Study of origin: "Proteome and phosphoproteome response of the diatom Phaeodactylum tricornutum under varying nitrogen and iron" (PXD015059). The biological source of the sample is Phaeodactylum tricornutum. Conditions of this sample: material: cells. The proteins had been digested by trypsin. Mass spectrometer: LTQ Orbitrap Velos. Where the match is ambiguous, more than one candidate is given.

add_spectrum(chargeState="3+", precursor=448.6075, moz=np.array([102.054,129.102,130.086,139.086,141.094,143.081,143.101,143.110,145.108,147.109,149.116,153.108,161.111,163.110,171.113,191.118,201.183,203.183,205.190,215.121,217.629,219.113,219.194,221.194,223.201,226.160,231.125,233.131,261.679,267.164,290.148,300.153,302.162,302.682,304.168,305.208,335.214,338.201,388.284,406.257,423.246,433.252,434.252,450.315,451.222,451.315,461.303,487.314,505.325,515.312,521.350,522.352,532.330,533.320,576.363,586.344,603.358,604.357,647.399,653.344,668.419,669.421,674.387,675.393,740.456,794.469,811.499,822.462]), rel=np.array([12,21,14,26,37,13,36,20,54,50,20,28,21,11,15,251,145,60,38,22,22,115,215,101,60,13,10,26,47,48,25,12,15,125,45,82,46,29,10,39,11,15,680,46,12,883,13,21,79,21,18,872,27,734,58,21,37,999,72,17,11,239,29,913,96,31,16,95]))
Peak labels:
451.32 y1 +K(+304.21)
226.16 y1^2+
522.35 y2 +A
261.68 y2^2+
669.42 y3 +F
335.21 y3^2+
740.46 y4 +A
811.50 y5 +A
434.25 b1 +(+304.21)-E
533.32 b2 +V
604.36 b3 +A
675.39 b4 +A
822.46 b5 +F
794.47 y5-NH3
515.31 b2-H2O
586.34 b3-H2O
505.33 a2
576.36 a3
647.40 a4
143.08 internal AA
171.11 internal VA
191.12 internal AF-CO
219.11 internal AF
290.15 internal AAF
102.05 imm(E)
305.21 tag ion
Candidate: (+304.21)-EVAAFAK(+304.21)
Estimated confidence: near certain
Chemical formula: C48[13C]14H102N14[15N]2O16; Monoisotopic mass: 1342.8070 Da; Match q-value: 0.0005; Precursor neutral mass: 1342.801 Da; Order not shown by the fragments: none